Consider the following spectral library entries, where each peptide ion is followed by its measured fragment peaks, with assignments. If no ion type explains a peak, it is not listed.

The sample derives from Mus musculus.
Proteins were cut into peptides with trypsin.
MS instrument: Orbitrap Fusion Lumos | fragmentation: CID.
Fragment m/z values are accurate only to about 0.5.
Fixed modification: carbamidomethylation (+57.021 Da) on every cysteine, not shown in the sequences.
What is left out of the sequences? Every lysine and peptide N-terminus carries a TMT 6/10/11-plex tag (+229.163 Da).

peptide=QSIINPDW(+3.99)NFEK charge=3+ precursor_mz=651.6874
376.26	38	y1
377.27	7	y1 M+1
487.31	6	y2-H2O
505.37	60	y2
506.33	15	y2 M+1
558.34	9	b3
559.27	4	b3 M+1
585.08	56	y7++
594.36	8	b8++
634.49	22	y3-H2O
635.52	7	y3-H2O M+1
642.08	15	y8++
671.50	26	b4
672.60	11	b4 M+1
725.18	100	b10++
749.47	5	y4-NH3
766.45	13	y4
785.51	51	b5
789.73	10	b11++ or y11-H2O++
956.49	4	y5
997.60	3	b7
1187.70	5	b8
1188.74	4	b8 M+1
Match confidence: 0.90